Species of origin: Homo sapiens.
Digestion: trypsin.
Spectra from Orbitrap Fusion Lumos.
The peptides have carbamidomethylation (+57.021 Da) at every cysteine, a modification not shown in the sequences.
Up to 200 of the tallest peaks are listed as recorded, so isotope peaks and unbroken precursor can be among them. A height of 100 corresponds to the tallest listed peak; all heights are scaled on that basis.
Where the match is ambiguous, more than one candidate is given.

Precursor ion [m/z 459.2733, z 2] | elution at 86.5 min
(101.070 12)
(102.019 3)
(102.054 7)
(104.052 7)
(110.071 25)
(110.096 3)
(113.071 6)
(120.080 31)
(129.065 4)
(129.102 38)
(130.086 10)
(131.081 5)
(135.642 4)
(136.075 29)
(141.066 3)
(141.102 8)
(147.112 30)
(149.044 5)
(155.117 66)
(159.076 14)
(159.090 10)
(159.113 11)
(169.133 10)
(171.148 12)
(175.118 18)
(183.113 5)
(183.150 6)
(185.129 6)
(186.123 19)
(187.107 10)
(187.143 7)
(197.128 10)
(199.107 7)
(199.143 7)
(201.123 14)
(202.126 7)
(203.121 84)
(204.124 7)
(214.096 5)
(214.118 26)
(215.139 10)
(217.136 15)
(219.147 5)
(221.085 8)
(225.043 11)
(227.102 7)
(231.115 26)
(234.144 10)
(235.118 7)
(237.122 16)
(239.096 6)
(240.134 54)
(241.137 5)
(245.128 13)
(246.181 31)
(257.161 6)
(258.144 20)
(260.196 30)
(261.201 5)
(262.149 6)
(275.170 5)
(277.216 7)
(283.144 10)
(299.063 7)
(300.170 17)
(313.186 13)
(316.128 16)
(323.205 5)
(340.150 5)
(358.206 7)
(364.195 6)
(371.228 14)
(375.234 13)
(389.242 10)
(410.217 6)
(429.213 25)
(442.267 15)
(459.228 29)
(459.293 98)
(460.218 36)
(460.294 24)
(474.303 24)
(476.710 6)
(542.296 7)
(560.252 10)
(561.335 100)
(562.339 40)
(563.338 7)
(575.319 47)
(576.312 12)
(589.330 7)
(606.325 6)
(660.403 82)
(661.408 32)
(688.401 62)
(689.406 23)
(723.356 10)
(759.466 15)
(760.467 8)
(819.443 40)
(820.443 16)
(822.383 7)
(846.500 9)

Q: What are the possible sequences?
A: {"ASVVSVISR": "99%"}

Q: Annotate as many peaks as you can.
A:
175.12 → y_1
262.15 → y_2
375.23 → y_3
474.30 → y_4
561.34 → y_5
660.40 → y_6
759.47 → y_7
846.50 → y_8
159.08 → b_2
258.14 → b_3
358.21 → y_3-NH3
371.23 → y_7-H2O++
141.07 → b_2-H2O
240.13 → b_3-H2O
131.08 → a_2
241.14 → b_3-H2O isotope
562.34 → y_5 isotope
563.34 → y_5 2nd isotope
661.41 → y_6 isotope
760.47 → y_7 isotope

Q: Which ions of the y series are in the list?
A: y1, y2, y3, y4, y5, y6, y7 and y8.

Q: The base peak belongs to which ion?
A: What appears at m/z 561.335 is y_5, namely the last 5 residues (SVISR), charge 1+.